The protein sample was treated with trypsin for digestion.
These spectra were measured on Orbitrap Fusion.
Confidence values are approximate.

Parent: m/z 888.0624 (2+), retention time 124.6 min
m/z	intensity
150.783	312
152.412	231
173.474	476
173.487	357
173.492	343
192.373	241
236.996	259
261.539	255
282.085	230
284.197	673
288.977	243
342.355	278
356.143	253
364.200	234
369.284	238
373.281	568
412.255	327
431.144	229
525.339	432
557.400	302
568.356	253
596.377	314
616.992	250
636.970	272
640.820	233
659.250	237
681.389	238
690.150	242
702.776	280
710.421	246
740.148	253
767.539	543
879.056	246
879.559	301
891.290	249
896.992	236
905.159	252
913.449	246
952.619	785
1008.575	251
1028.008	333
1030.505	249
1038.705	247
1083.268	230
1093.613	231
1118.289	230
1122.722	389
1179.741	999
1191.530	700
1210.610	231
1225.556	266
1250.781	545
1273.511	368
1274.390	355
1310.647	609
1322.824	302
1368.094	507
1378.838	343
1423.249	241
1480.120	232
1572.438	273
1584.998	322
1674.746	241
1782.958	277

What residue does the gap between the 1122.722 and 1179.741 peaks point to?
A difference of 57.019 is observed; it matches glycine (G), residue mass 57.021.

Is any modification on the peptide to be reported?
None to report.

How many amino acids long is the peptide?
Number of residues: 19.

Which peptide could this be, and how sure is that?
VALLGAAGGIGQPLALLLK
Posterior probability: 0.99

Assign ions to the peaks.
y3 373.281
y5 557.400
y7 767.539
y9 952.619
y11 1122.722
y12 1179.741
y13 1250.781
y15 1378.838
b3 284.197
b6 525.339
b7 596.377
b9 710.421
b12 1008.575
parent-H2O^2 879.056
parent-H2O^2 iso1 879.559